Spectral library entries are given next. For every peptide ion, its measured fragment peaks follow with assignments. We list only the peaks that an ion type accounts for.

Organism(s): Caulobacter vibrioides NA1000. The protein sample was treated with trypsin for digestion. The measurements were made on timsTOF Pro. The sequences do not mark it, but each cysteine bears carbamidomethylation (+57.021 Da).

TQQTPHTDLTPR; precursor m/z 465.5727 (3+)
212.103 3 b2-H2O
235.118 13 internal-PH
239.112 3 internal-HT
255.144 7 y2-NH3
272.169 17 y2
318.155 5 internal-TPH-H2O
336.164 3 internal-TPH
340.159 4 b3-H2O
341.146 4 b3-NH3
354.137 4 internal-HTD
358.171 4 b3
373.220 10 y3
451.194 8 internal-PHTD
468.296 7 y4-H2O
486.303 55 y4
510.273 5 y9-H2O++
519.272 6 y9++
574.793 19 y10-NH3++
584.297 3 y5-NH3
601.332 47 y5
638.326 3 y11-H2O++
684.374 8 y6-H2O
702.376 100 y6
821.429 45 y7-H2O
839.439 99 y7
918.477 33 y8-H2O
936.486 91 y8
1037.526 9 y9
1148.574 37 y10-NH3
1276.632 28 y11-NH3
Certainty: firm, 99%

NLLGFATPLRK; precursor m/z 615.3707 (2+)
200.137 8 a2
211.106 2 b2-NH3
228.132 9 b2
303.213 3 y2
323.208 2 b3-H2O
324.190 6 b3-NH3
341.217 25 b3
398.235 7 b4
445.268 2 y8++
492.805 2 y9-H2O++
496.320 5 y4-NH3
513.351 30 y4
528.282 3 b5-NH3
596.392 2 y5-H2O
685.435 50 y6
814.495 2 y7-H2O
832.505 29 y7
871.510 2 y8-H2O
872.497 7 y8-NH3
889.523 100 y8
1002.608 26 y9
1229.734 86 precursor
Certainty: firm, 99%

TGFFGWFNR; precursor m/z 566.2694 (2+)
262.120 4 internal-FN
289.165 15 y2
306.144 11 b3
391.178 3 internal-FGW
413.704 8 y6++
436.225 10 y3
510.231 5 b5
557.267 5 precursor-H2O++
605.285 5 y4-NH3
622.309 29 y4
679.331 100 y5
696.325 3 b6
809.366 5 y6-NH3
826.401 85 y6
973.452 3 y7
1030.492 17 y8
Certainty: firm, 99%

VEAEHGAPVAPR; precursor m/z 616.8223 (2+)
229.115 2 b2
458.243 2 y9-H2O++
539.333 8 y5
558.286 1 y11-H2O++
566.251 1 b5
607.809 1 precursor-H2O++
608.312 1 precursor-NH3++
610.361 2 y6
623.280 3 b6
667.387 17 y7
694.315 2 b7
804.452 5 y8
1004.530 11 y10
1133.575 6 y11
1232.638 100 precursor
Certainty: firm, 99%

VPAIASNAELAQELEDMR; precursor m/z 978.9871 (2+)
268.163 2 b3
306.160 3 y2
353.256 5 a4
358.162 2 internal-LED
381.253 4 b4
428.216 1 internal-NAEL
452.280 2 b5
521.314 1 b6-H2O
550.228 3 y4
635.353 1 b7-H2O
653.373 4 b7
663.317 2 y5
724.408 2 b8
792.362 3 y6
853.439 2 b9
880.937 1 y16++
920.415 3 y7
966.523 2 b10
991.450 6 y8
1104.547 2 y9
1233.580 6 y10
1304.611 1 y11
1857.904 7 y17
1956.968 100 precursor
Certainty: firm, 99%